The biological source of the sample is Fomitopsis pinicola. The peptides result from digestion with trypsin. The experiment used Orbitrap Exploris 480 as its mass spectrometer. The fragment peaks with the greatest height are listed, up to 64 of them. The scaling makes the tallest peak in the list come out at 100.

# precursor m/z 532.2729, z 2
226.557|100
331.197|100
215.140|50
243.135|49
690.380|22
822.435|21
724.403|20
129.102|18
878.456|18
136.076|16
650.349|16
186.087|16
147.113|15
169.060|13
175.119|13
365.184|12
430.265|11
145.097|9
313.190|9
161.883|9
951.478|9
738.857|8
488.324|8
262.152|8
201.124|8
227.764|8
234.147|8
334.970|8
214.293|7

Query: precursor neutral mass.
The neutral mass is 1062.531 Da, from (m/z − 1.00728) × 2.

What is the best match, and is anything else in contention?
* ANSTSDLLSR | 99%

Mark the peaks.
mz,ion
169.060,b2-NH3
175.119,y1
186.087,b2
262.152,y2
488.324,y4
690.380,y6
878.456,y8